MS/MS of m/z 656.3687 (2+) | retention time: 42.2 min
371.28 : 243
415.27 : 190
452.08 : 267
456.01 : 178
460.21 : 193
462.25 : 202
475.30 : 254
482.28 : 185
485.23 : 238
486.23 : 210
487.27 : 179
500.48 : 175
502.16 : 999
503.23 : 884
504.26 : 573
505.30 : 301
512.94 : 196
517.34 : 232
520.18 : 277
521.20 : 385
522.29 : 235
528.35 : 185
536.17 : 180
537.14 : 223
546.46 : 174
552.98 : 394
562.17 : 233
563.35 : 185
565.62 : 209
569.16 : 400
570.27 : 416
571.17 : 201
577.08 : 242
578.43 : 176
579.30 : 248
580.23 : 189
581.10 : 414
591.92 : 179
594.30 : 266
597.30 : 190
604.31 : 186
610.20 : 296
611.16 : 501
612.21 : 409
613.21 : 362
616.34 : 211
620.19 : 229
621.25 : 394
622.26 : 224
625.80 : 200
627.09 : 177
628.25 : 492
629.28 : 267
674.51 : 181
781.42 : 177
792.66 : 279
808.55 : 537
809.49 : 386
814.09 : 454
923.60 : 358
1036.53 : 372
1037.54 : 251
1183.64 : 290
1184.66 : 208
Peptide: KFLDGIYVQTK
ID confidence: 99%
Elemental formula: C62H98N14O17; Share of listed intensity explained: 15%; Bonds covered: 6 of 10; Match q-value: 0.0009; Precursor neutral mass: 1310.723 Da; Residues whose order the peaks leave open: G5-I6, V8-K11
Peaks accounted for: 371.28 is b3-H2O, 462.25 is y8²⁺, 475.30 is y4, 674.51 is b6, 808.55 is y7, 923.60 is y8, 1036.53 is y9, 1037.54 is y9 isotope, 1183.64 is y10, 1184.66 is y10 isotope

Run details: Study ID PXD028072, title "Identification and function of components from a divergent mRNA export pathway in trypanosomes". The specimen is from Trypanosoma cruzi Dm28c. The enzyme used for digestion was trypsin. The experiment used LTQ Orbitrap XL ETD as its mass spectrometer. MS2 resolution: low (0.5 m/z tolerance).